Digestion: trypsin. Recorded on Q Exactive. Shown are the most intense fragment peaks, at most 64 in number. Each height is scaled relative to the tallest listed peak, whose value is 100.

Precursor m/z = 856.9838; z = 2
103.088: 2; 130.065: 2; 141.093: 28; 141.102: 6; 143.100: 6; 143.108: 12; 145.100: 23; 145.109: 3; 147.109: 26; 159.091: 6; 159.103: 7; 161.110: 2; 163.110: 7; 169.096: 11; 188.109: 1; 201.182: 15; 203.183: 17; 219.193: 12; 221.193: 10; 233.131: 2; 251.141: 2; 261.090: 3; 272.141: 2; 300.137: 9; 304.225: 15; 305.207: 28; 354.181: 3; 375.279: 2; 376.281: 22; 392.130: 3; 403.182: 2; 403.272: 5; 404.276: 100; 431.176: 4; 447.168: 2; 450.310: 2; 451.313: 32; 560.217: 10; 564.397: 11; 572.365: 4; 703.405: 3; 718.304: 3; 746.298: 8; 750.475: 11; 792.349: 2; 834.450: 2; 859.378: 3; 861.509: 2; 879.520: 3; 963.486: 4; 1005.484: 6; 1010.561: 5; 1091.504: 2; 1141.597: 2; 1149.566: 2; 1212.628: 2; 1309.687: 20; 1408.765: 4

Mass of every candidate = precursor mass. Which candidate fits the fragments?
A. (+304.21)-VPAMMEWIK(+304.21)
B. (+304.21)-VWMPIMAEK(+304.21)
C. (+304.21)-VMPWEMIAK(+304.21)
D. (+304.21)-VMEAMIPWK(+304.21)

Option A. The number of matched b and y ions is 14 for A, 3 for B, 3 for C and 3 for D.

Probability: 99%
Labelled peaks: y1 at 451.313, y2 at 564.397, y3 at 750.475, y4 at 879.520, y5 at 1010.561, y6 at 1141.597, y7 at 1212.628, y8 at 1309.687, b1 at 404.276, b3 at 572.365, b4 at 703.405, b5 at 834.450, b6 at 963.486, b7 at 1149.566, y4-18 at 861.509, a1 at 376.281, int PA-28 at 141.102, int PA at 169.096, int ME at 261.090, int PAM at 300.137, int MME at 392.130, int PAMM at 431.176, int MEW at 447.168, int PAMME at 560.217, int PAMMEW at 746.298, immonium W at 159.091, tag ion at 305.207